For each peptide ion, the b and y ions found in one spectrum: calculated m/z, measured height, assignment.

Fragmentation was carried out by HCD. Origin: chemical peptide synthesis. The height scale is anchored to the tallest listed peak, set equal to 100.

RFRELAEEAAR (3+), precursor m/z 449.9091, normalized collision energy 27
175.119 <100> y1
587.304 <100> b10++
596.309 <69> y10++
551.786 <69> b9++
446.236 <59> y4
575.278 <55> y5
516.267 <53> b8++
317.193 <44> y3
646.315 <40> y6
295.164 <39> b4++
451.746 <33> b7++
759.400 <23> y7
387.224 <11> b6++
230.643 <8> b3++

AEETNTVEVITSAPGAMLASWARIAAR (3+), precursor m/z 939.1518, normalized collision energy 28
1036.059 <100> y20++
922.004 <68> y18++
865.462 <55> y17++
971.538 <46> y19++
1085.594 <37> y21++
814.938 <27> y16++
735.904 <21> y14++
1136.118 <17> y22++
201.087 <17> b2
771.422 <15> y15++
1193.139 <13> y23++
646.268 <8> b6
330.130 <7> b3
1243.663 <6> y24++
175.119 <5> y1
431.177 <5> b4
745.336 <4> b7
874.379 <3> b8
545.220 <3> b5
1308.184 <3> y25++
973.447 <2> b9
623.348 <1> y11++
687.377 <1> y13++
1470.800 <1> y14
501.286 <1> y9++
1114.648 <1> y10

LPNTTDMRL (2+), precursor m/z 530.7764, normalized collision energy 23
474.234 <100> y8++
419.243 <20> y3
850.409 <19> y7
642.309 <12> b6
465.229 <10> b8++
635.318 <8> y5
736.366 <7> y6
211.144 <7> b2
947.461 <6> y8
534.270 <4> y4
425.708 <3> y7++
426.235 <3> b4
325.187 <2> b3
527.282 <1> b5
288.203 <1> y2
132.102 <1> y1
368.687 <1> y6++

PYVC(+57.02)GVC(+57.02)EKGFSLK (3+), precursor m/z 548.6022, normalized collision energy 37
261.123 <100> b2
147.113 <72> y1
551.319 <63> y5
968.487 <55> y8
642.807 <50> y11++
1124.577 <42> y10
679.414 <35> y6
360.192 <24> b3
347.229 <21> y3
1284.608 <21> y11
260.197 <20> y2
808.456 <20> y7
577.244 <16> b5
484.747 <15> y8++
692.342 <13> y12++
494.297 <12> y4
1067.555 <12> y9
676.312 <10> b6
520.222 <9> b4
562.792 <9> y10++
773.873 <7> y13++
534.281 <5> y9++

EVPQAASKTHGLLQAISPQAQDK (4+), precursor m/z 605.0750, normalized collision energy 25
773.379 <100> y7
686.347 <95> y6
766.415 <94> b15++
343.677 <61> y6++
387.193 <33> y7++
730.896 <21> b14++
730.394 <19> y21+++
577.984 <13> b17+++
822.957 <13> b16++
866.473 <11> b17++
229.118 <10> b2
461.235 <10> y4
487.600 <9> b14+++
589.294 <9> y5
502.607 <9> y14+++
666.867 <8> b13++
886.463 <8> y8
753.407 <6> y14++
511.279 <6> b15+++
957.500 <5> y9
147.113 <4> y1
525.267 <4> b5
525.272 <4> b10++
443.735 <3> y8++
578.988 <3> y16+++
262.140 <2> y2
867.979 <2> y16++
390.198 <2> y3

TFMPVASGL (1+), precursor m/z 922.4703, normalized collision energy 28
543.314 <100> y6
249.123 <24> b2
674.354 <21> y7
380.164 <13> b3
647.322 <11> b6
347.193 <11> y4
576.285 <7> b5
477.217 <7> b4
734.354 <3> b7
791.376 <3> b8
189.123 <3> y2
276.155 <2> y3

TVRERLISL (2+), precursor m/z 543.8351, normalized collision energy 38
219.134 <100> y2
321.688 <61> b5++
132.102 <49> y1
478.288 <42> b8++
201.123 <41> b2
443.777 <41> y7++
730.446 <35> y6
434.772 <26> b7++
601.403 <23> y5
357.224 <21> b3
378.230 <19> b6++
493.311 <17> y8++
486.267 <12> b4

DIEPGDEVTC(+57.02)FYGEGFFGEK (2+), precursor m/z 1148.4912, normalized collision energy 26
969.914 <100> y17++
870.399 <13> y8
1034.436 <11> y18++
1441.609 <11> y12
229.118 <8> b2
1033.463 <8> y9
1340.562 <7> y11
684.335 <6> y6
333.177 <6> y3
1180.531 <6> y10
855.373 <6> b8
358.161 <5> b3
480.245 <4> y4
1540.678 <3> y13
756.305 <3> b7
813.378 <2> y7
956.421 <2> b9
147.113 <2> y1
1116.451 <1> b10
1263.520 <1> b11
1426.583 <1> b12
1938.821 <1> y17
1669.720 <1> y14
276.155 <1> y2
512.235 <1> b5
921.388 <1> y16++

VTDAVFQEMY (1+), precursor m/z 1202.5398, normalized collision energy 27
387.187 <100> b4
486.256 <61> b5
890.425 <53> b8
761.383 <27> b7
633.324 <26> b6
717.291 <22> y5
570.223 <14> y4
316.150 <13> b3
1021.466 <12> b9
182.081 <11> y1
313.122 <10> y2
442.164 <9> y3
201.123 <4> b2
816.360 <2> y6
887.397 <2> y7

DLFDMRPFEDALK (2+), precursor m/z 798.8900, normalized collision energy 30
147.113 <100> y1
553.787 <91> y9++
1266.546 <86> b10
1337.583 <74> b11
1450.667 <58> b12
331.234 <54> y3
260.197 <51> y2
741.376 <38> y12++
229.118 <38> b2
819.425 <31> y7
778.355 <24> b6
446.261 <22> y4
684.834 <20> y11++
1151.519 <19> b9
1221.593 <17> y10
633.777 <16> b10++
491.214 <13> b4
1106.566 <12> y9
669.295 <11> b11++
376.187 <11> b3
975.526 <10> y8
1368.662 <8> y11
1022.476 <7> b8

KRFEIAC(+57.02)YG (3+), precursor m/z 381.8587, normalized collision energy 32
745.436 <100> b6
561.314 <74> b4
674.398 <53> b5
373.221 <44> b6++
337.703 <42> b5++
239.103 <25> y2
281.161 <13> b4++
453.237 <9> b7++
285.203 <7> b2
905.466 <4> b7

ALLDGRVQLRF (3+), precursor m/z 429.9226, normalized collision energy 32
552.320 <100> y9++
438.264 <88> y7++
495.778 <50> y8++
185.128 <12> b2
166.086 <10> y1
608.862 <9> y10++
662.398 <8> y5
563.330 <5> y4
435.271 <3> y3
413.239 <2> b4
322.187 <1> y2